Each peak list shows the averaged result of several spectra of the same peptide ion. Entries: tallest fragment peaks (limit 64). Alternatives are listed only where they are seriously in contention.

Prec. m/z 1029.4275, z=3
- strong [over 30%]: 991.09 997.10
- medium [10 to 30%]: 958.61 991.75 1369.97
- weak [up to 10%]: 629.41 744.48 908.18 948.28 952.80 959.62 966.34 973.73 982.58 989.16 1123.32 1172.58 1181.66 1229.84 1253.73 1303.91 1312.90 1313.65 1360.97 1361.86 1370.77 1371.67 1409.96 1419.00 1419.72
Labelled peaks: 1229.84 y20²⁺, 991.75 y24³⁺, 1123.32 y19-H3PO4²⁺, 958.61 b8-H2O, 1369.97 b22²⁺ or y23-H3PO4²⁺, 997.10 precursor-H3PO4³⁺, 959.62 b8-H2O 13C
Top hit: IHNTYDMTS(ph)EKENEKENHDVEDNSK
Confidence in the match: less likely, 35%
Lower-ranked matches: IHNTYDMTSEKENEKENHDVEDNS(ph)K (less likely, 25%); IHNTYDMT(ph)SEKENEKENHDVEDNSK (less likely, 25%); another sequence or form (less likely, 15%)
Positional isomers that this scan does not fully resolve.

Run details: Organism: Plasmodium falciparum. Peptides were fragmented with CID. Fragment tolerance: 0.5 m/z.